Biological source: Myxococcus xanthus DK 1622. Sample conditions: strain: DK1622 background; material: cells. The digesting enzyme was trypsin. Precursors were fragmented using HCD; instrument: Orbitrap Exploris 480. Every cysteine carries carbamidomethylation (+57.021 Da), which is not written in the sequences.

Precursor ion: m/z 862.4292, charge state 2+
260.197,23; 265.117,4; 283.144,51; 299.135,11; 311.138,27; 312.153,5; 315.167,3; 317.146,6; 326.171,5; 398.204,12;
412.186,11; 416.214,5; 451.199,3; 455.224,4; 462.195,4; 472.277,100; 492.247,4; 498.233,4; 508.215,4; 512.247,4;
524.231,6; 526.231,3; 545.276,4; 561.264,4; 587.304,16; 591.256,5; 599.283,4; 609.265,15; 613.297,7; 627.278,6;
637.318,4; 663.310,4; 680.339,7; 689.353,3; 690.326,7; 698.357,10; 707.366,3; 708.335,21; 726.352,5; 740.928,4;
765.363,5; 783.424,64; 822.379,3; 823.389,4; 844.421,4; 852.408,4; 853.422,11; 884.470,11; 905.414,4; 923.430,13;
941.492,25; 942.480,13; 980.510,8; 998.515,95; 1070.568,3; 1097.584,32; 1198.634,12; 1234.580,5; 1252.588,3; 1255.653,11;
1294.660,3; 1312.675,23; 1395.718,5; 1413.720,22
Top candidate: FYTGGTVGGTPVDPDIK 0.99
Calculated mass: 1722.8465 Da
Precursor error: -1.5 ppm
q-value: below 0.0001
Residues whose order the peaks leave open: F1-Y2, P11-V12, P14-D15, I16-K17
Fragment matches:
260.20 y2
265.12 int YT
283.14 a2
311.14 b2
312.15 int PVD
315.17 int GGTV
317.15 int TGGT
326.17 int PDI
412.19 b3
451.20 b4-H2O
472.28 y4
498.23 a5
508.22 b5-H2O
524.23 int PVDPD
526.23 b5
587.30 y5
599.28 a6
609.27 b6-H2O
627.28 b6
637.32 int PVDPDI
698.36 y15-H2O²⁺
707.37 y15²⁺
708.34 b7-H2O
726.35 b7
765.36 b8-H2O
783.42 y7
822.38 b9-H2O
853.42 p-H2O²⁺
884.47 y8
923.43 b10-H2O
941.49 y9
980.51 y10-H2O
998.52 y10
1097.58 y11
1198.63 y12
1234.58 b13-H2O
1252.59 b13
1255.65 y13
1294.66 y14-H2O
1312.68 y14
1395.72 y15-H2O
1413.72 y15